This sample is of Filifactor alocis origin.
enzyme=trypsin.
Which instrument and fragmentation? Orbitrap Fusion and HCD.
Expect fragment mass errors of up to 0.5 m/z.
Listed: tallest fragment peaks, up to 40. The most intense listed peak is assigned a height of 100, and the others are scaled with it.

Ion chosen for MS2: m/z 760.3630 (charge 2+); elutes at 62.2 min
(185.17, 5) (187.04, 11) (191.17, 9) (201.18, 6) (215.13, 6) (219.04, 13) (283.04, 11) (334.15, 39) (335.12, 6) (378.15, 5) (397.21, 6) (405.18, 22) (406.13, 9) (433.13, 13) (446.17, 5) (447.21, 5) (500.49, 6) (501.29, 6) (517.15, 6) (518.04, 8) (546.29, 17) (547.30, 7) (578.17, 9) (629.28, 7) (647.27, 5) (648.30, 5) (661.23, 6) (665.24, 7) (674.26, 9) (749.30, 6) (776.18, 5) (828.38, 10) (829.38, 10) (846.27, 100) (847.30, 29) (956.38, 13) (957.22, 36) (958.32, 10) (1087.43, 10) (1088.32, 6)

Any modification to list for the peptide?
Modifications to report: none.

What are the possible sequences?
{"FADVLQPGNHGTTY": 0.99}

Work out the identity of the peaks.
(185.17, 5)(?) (187.04, 11)(?) (191.17, 9)(a2) (201.18, 6)(b2-H2O) (215.13, 6)(?) (219.04, 13)(b2) (283.04, 11)(y2) (334.15, 39)(b3) (335.12, 6)(?) (378.15, 5)(?) (397.21, 6)(?) (405.18, 22)(a4) (406.13, 9)(?) (433.13, 13)(b4) (446.17, 5)(?) (447.21, 5)(?) (500.49, 6)(?) (501.29, 6)(?) (517.15, 6)(?) (518.04, 8)(?) (546.29, 17)(b5) (547.30, 7)(b5 M+1) (578.17, 9)(y5) (629.28, 7)(?) (647.27, 5)(?) (648.30, 5)(?) (661.23, 6)(?) (665.24, 7)(?) (674.26, 9)(b6) (749.30, 6)(y7) (776.18, 5)(?) (828.38, 10)(b8) (829.38, 10)(?) (846.27, 100)(y8) (847.30, 29)(y8 M+1) (956.38, 13)(y9-H2O) (957.22, 36)(?) (958.32, 10)(?) (1087.43, 10)(y10) (1088.32, 6)(y10 M+1)

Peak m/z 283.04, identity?
The signal at m/z 283.04 corresponds to y2, namely the last 2 residues (TY), charge 1+.

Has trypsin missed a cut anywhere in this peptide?
No, none.

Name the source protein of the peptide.
Acetylornithine aminotransferase (argD, D6GTY0), residues 274 to 287.

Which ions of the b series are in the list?
b2, b3, b4, b5, b6 and b8.